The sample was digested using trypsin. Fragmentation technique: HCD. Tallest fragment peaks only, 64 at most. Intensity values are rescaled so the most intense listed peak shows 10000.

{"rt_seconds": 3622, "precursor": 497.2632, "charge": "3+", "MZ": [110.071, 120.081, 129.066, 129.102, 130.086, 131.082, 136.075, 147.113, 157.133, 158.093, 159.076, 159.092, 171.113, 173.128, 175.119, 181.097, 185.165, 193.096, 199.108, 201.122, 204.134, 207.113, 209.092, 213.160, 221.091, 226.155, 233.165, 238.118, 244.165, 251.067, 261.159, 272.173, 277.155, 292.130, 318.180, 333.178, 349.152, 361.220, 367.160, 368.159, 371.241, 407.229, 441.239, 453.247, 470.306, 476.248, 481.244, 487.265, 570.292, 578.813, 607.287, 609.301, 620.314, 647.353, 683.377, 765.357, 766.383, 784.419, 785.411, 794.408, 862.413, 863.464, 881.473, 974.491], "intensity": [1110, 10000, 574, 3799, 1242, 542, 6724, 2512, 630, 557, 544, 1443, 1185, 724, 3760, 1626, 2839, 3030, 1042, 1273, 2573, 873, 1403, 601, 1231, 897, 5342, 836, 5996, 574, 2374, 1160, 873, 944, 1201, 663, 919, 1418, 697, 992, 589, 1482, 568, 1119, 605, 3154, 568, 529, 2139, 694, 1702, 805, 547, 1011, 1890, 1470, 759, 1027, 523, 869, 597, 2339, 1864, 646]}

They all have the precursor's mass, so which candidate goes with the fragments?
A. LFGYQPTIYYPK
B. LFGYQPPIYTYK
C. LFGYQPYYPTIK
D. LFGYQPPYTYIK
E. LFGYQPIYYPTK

LFGYQPTIYYPK, labeled A. b and y ions matched in the spectrum: 12 for A, 8 for B, 8 for C, 8 for D and 8 for E.

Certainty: 0.99
Peak identities:
ion	m/z
y1+	147.113
y2+	244.165
y3+	407.229
y4+	570.292
y5+	683.377
y6+	784.419
y7+	881.473
y7++	441.239
b2+	261.159
b3+	318.180
b4+	481.244
b5+	609.301
y1-H2O+	129.102
y1-NH3+	130.086
y2-H2O+	226.155
y7-H2O+	863.464
a2+	233.165
a4+	453.247
internal PT-CO	171.113
internal PT-H2O	181.097
internal GY-CO	193.096
internal PT	199.108
internal GY	221.091
internal IY	277.155
internal YQ	292.130
internal GYQ	349.152
internal FGY	368.159
imm. F	120.081
imm. Y	136.075